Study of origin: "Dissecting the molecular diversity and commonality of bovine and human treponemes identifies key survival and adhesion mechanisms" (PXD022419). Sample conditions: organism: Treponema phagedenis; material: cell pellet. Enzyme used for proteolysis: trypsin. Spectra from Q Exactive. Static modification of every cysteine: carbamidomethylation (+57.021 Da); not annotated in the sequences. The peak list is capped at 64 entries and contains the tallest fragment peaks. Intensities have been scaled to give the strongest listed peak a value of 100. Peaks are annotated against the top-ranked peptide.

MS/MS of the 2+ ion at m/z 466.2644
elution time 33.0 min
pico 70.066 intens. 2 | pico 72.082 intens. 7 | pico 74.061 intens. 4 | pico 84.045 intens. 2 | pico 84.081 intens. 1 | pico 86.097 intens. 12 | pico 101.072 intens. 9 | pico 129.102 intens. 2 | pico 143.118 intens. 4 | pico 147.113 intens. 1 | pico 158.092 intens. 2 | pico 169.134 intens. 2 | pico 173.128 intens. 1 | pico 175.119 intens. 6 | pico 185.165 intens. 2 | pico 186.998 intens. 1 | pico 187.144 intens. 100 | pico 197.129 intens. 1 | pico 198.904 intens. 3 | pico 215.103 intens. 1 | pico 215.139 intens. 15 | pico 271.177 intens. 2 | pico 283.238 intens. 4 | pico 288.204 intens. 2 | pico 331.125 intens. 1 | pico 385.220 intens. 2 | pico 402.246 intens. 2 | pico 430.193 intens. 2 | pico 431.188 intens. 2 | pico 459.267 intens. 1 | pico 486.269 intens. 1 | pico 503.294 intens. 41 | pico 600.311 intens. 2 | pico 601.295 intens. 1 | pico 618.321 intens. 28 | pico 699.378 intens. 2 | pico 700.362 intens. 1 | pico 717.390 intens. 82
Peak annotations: V immonium (72.082), a1 (74.061), L/I immonium (86.097), y1-NH3 (158.092), y1 (175.119), a2 (187.144), b2-H2O (197.129), int. VD (215.103), b2 (215.139), y2-NH3 (271.177), y2 (288.204), int. DTN (331.125), y3-NH3 (385.220), y3 (402.246), int. VDTN (430.193), y4-NH3 (486.269), y4 (503.294), y5-H2O (600.311), y5-NH3 (601.295), y5 (618.321), y6-H2O (699.378), y6-NH3 (700.362), y6 (717.390)
Best match: TIVDTNIR (prob. 99%)
Precursor mass error: +0.9 ppm
Matched intensity: 90%
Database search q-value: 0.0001
From protein: Efflux RND transporter periplasmic adaptor subunit (FUT82_12195, A0A0B7GRZ7)
Location: 234-241
Residues whose order the peaks leave open: T1-I2